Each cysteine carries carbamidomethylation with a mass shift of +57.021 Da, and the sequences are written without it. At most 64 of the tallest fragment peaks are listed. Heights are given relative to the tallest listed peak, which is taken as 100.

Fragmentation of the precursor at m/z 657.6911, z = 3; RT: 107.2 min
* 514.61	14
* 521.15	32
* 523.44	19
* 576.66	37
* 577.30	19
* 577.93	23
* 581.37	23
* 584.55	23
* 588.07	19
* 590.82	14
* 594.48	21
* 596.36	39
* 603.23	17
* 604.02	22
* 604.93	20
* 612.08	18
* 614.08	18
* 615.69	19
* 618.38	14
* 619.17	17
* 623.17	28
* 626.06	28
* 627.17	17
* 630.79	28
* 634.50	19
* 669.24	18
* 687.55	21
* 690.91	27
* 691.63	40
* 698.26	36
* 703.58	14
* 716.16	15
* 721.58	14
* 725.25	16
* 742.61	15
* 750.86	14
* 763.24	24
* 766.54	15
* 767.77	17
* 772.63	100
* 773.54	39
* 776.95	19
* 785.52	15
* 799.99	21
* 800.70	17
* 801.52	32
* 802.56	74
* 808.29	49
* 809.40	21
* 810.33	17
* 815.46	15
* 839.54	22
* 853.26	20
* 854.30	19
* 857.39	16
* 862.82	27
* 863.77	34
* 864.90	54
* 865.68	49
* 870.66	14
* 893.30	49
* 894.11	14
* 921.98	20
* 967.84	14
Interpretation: WGLAYTLLHNPALQAFR (99%)
Modified residues: none
Calculated mass: 1970.0527 Da
Precursor error: -0.6 ppm
Intensity explained: 25%
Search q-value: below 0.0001
Organism: Bos taurus
Fragment ions:
* 514.61	14 ?
* 521.15	32 y4
* 523.44	19 ?
* 576.66	37 ?
* 577.30	19 ?
* 577.93	23 ?
* 581.37	23 ?
* 584.55	23 ?
* 588.07	19 ?
* 590.82	14 ?
* 594.48	21 ?
* 596.36	39 ?
* 603.23	17 ?
* 604.02	22 ?
* 604.93	20 ?
* 612.08	18 ?
* 614.08	18 ?
* 615.69	19 ?
* 618.38	14 ?
* 619.17	17 ?
* 623.17	28 ?
* 626.06	28 ?
* 627.17	17 ?
* 630.79	28 ?
* 634.50	19 y5
* 669.24	18 ?
* 687.55	21 ?
* 690.91	27 y12++
* 691.63	40 ?
* 698.26	36 ?
* 703.58	14 ?
* 716.16	15 ?
* 721.58	14 ?
* 725.25	16 ?
* 742.61	15 ?
* 750.86	14 ?
* 763.24	24 ?
* 766.54	15 ?
* 767.77	17 ?
* 772.63	100 y13++
* 773.54	39 ?
* 776.95	19 ?
* 785.52	15 ?
* 799.99	21 ?
* 800.70	17 ?
* 801.52	32 ?
* 802.56	74 y7
* 808.29	49 y14++
* 809.40	21 ?
* 810.33	17 ?
* 815.46	15 ?
* 839.54	22 ?
* 853.26	20 ?
* 854.30	19 ?
* 857.39	16 ?
* 862.82	27 ?
* 863.77	34 ?
* 864.90	54 y15++
* 865.68	49 ?
* 870.66	14 ?
* 893.30	49 y16++
* 894.11	14 ?
* 921.98	20 ?
* 967.84	14 ?

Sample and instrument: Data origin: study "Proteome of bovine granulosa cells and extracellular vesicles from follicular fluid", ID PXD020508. organism=Bos taurus. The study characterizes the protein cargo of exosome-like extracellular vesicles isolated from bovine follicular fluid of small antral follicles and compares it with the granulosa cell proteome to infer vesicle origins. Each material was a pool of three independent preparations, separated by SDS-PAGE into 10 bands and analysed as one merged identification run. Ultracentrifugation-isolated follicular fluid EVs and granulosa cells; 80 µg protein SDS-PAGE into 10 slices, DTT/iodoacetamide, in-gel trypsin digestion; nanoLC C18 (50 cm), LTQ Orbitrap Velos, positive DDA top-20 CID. Sample details: material: granulosa cells; setting: small antral follicles 3-6 mm; extract: SDS-PAGE 10 bands, in-gel trypsin digest. Peptides were produced with trypsin as the protease. MS instrument: LTQ Orbitrap Velos. Low-resolution MS/MS; allow 0.5 m/z on fragment masses.